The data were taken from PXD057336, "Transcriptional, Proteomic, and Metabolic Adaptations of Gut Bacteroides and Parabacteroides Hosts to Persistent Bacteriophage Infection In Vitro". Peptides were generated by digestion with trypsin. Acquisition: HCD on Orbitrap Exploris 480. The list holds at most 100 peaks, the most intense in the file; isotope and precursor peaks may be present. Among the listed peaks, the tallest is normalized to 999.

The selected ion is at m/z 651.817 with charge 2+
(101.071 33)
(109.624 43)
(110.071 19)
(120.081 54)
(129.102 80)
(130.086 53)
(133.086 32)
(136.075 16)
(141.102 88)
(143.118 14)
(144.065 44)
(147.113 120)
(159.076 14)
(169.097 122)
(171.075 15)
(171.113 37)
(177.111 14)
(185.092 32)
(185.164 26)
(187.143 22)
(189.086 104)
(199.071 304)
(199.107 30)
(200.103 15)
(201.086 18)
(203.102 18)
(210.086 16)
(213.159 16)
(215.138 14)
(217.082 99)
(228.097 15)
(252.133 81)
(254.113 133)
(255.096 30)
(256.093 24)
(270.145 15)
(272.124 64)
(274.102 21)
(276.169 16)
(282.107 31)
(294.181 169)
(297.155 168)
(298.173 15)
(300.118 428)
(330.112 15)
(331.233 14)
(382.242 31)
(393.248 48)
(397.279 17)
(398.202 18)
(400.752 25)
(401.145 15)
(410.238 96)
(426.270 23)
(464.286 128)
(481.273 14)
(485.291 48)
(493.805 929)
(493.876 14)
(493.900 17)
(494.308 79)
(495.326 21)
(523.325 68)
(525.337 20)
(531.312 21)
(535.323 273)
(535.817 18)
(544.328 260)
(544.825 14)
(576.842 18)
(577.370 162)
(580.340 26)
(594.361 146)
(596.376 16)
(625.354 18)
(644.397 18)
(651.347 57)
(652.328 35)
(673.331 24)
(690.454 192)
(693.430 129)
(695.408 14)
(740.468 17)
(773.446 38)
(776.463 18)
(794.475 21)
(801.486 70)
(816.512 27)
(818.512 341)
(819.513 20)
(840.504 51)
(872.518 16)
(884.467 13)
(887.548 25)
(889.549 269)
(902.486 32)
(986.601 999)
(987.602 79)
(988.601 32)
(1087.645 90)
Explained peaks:
- y1 +K, 147.113
- y3 +AL, 331.233
- y5 +EA, 531.312
- y6 +L, 644.397
- y7 +E, 773.446
- y8 +E, 902.486
- b3 +(-17.03)-QMS, 330.112
- b4 +A, 401.145
- y1-H2O, 129.102
- y1-NH3, 130.086
- y8-H2O, 884.467
- Q immonium, 101.071
Top candidate: (-17.03)-QMSAEELEAALK
How sure: 90%
Modified residues: cyclisation to pyroglutamate on the N-terminus
Bond coverage: 7 of 11
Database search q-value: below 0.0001
Neutral mass: 1301.619 Da
Order not fixed by the main ion series: Q1-S3, E8-A9, A10-L11
Another precursor seems to contribute: DTTPAQIIAVFK (2+), giving b2 217.082, y2 294.181, y3 393.248, y4 464.286, y5 577.370, y6 690.454, y7 818.512, y8 889.549, y9 986.601, y10 1087.645